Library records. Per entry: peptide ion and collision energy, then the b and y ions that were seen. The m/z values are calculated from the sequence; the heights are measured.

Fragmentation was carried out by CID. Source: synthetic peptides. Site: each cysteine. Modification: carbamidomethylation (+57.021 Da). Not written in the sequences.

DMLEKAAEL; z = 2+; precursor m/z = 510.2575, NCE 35
mz[247.075]=51 [b(2)]
mz[261.145]=10 [y(2)]
mz[332.182]=4 [y(3)]
mz[360.159]=24 [b(3)]
mz[387.224]=16 [y(7) 2+]
mz[403.219]=6 [y(4)]
mz[444.710]=18 [b(8) 2+]
mz[452.744]=2 [y(8) 2+]
mz[489.201]=20 [b(4)]
mz[531.314]=24 [y(5)]
mz[617.296]=5 [b(5)]
mz[660.356]=66 [y(6)]
mz[688.333]=6 [b(6)]
mz[759.371]=35 [b(7)]
mz[773.440]=100 [y(7)]
mz[888.413]=70 [b(8)]

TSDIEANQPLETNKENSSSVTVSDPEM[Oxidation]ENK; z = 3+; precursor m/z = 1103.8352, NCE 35
mz[417.198]=2 [b(4)]
mz[537.234]=4 [y(4)]
mz[546.241]=4 [b(5)]
mz[617.278]=4 [b(6)]
mz[666.276]=1 [y(5)]
mz[731.321]=4 [b(7)]
mz[763.329]=72 [y(6)]
mz[820.359]=1 [y(15) 2+]
mz[859.379]=18 [b(8)]
mz[878.356]=26 [y(7)]
mz[884.881]=5 [y(16) 2+]
mz[892.919]=2 [b(16) 2+]
mz[936.435]=6 [b(17) 2+]
mz[948.928]=8 [y(17) 2+]
mz[956.432]=2 [b(9)]
mz[965.388]=99 [y(8)]
mz[979.951]=7 [b(18) 2+]
mz[1005.950]=10 [y(18) 2+]
mz[1023.467]=4 [b(19) 2+]
mz[1056.474]=27 [y(19) 2+]
mz[1064.456]=64 [y(9)]
mz[1069.516]=5 [b(10)]
mz[1073.001]=29 [b(20) 2+]
mz[1120.995]=7 [y(20) 2+]
mz[1123.525]=6 [b(21) 2+]
mz[1165.504]=88 [y(10)]
mz[1173.059]=25 [b(22) 2+]
mz[1177.537]=4 [y(21) 2+]
mz[1198.559]=12 [b(11)]
mz[1216.575]=15 [b(23) 2+]
mz[1226.063]=100 [y(22) 2+]
mz[1264.573]=18 [y(11)]
mz[1274.088]=44 [b(24) 2+]
mz[1290.093]=14 [y(23) 2+]
mz[1299.606]=3 [b(12)]
mz[1347.114]=28 [y(24) 2+]
mz[1351.605]=15 [y(12)]
mz[1382.633]=40 [y(25) 2+]
mz[1387.136]=2 [b(26) 2+]
mz[1413.649]=2 [b(13)]
mz[1438.637]=15 [y(13)]
mz[1447.154]=32 [y(26) 2+]
mz[1460.654]=3 [b(27) 2+]
mz[1503.696]=6 [y(27) 2+]
mz[1525.175]=2 [b(28) 2+]
mz[1525.669]=11 [y(14)]
mz[1541.744]=2 [b(14)]
mz[1561.209]=4 [y(28) 2+]
mz[1582.196]=2 [b(29) 2+]
mz[1639.712]=3 [y(15)]
mz[1670.787]=3 [b(15)]
mz[1784.830]=2 [b(16)]

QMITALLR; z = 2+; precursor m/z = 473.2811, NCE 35
mz[175.119]=23 [y(1)]
mz[236.666]=2 [y(4) 2+]
mz[260.106]=14 [b(2)]
mz[287.190]=5 [y(5) 2+]
mz[288.203]=100 [y(2)]
mz[343.732]=35 [y(6) 2+]
mz[373.190]=14 [b(3)]
mz[401.287]=73 [y(3)]
mz[409.252]=6 [y(7) 2+]
mz[545.275]=4 [b(5)]
mz[573.372]=75 [y(5)]
mz[658.359]=4 [b(6)]
mz[686.456]=36 [y(6)]
mz[771.443]=5 [b(7)]
mz[817.496]=6 [y(7)]

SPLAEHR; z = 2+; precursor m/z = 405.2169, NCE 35
mz[175.119]=19 [y(1)]
mz[185.092]=22 [b(2)]
mz[256.632]=15 [y(4) 2+]
mz[298.176]=30 [b(3)]
mz[312.178]=41 [y(2)]
mz[313.174]=69 [y(5) 2+]
mz[318.161]=2 [b(6) 2+]
mz[361.701]=97 [y(6) 2+]
mz[369.213]=25 [b(4)]
mz[441.220]=85 [y(3)]
mz[498.256]=16 [b(5)]
mz[512.258]=100 [y(4)]
mz[625.342]=59 [y(5)]
mz[635.315]=9 [b(6)]
mz[722.394]=3 [y(6)]

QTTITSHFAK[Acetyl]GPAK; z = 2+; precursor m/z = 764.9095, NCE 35
mz[218.150]=1 [y(2)]
mz[230.114]=3 [b(2)]
mz[315.203]=9 [y(3)]
mz[331.161]=4 [b(3)]
mz[372.224]=38 [y(4)]
mz[380.721]=2 [y(7) 2+]
mz[385.196]=2 [b(7) 2+]
mz[444.245]=3 [b(4)]
mz[449.251]=6 [y(8) 2+]
mz[492.767]=5 [y(9) 2+]
mz[542.330]=29 [y(5)]
mz[543.291]=18 [y(10) 2+]
mz[545.293]=3 [b(5)]
mz[579.301]=4 [b(10) 2+]
mz[599.833]=17 [y(11) 2+]
mz[607.812]=2 [b(11) 2+]
mz[613.367]=35 [y(6)]
mz[632.325]=4 [b(6)]
mz[650.356]=50 [y(12) 2+]
mz[656.338]=8 [b(12) 2+]
mz[691.857]=21 [b(13) 2+]
mz[700.880]=26 [y(13) 2+]
mz[760.435]=7 [y(7)]
mz[897.494]=48 [y(8)]
mz[916.452]=9 [b(8)]
mz[984.526]=62 [y(9)]
mz[987.489]=15 [b(9)]
mz[1085.574]=100 [y(10)]
mz[1157.595]=33 [b(10)]
mz[1198.658]=25 [y(11)]
mz[1214.616]=12 [b(11)]
mz[1299.706]=13 [y(12)]
mz[1311.669]=1 [b(12)]
mz[1382.706]=8 [b(13)]
mz[1400.753]=3 [y(13)]

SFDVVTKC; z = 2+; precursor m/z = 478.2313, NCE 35
mz[179.048]=29 [y(1)]
mz[235.108]=32 [b(2)]
mz[307.143]=13 [y(2)]
mz[350.135]=42 [b(3)]
mz[361.181]=2 [y(6) 2+]
mz[389.211]=2 [b(7) 2+]
mz[408.191]=43 [y(3)]
mz[434.715]=5 [y(7) 2+]
mz[449.203]=47 [b(4)]
mz[507.260]=85 [y(4)]
mz[548.271]=32 [b(5)]
mz[606.328]=30 [y(5)]
mz[649.319]=18 [b(6)]
mz[721.355]=100 [y(6)]
mz[777.414]=36 [b(7)]

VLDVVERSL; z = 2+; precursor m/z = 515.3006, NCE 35
mz[213.160]=27 [b(2)]
mz[219.134]=10 [y(2)]
mz[328.187]=37 [b(3)]
mz[375.235]=17 [y(3)]
mz[406.237]=5 [b(7) 2+]
mz[409.224]=5 [y(7) 2+]
mz[427.255]=38 [b(4)]
mz[449.753]=23 [b(8) 2+]
mz[465.766]=4 [y(8) 2+]
mz[504.278]=51 [y(4)]
mz[526.324]=13 [b(5)]
mz[603.346]=82 [y(5)]
mz[655.366]=7 [b(6)]
mz[702.414]=24 [y(6)]
mz[811.467]=21 [b(7)]
mz[817.441]=100 [y(7)]
mz[898.499]=11 [b(8)]
mz[930.525]=3 [y(8)]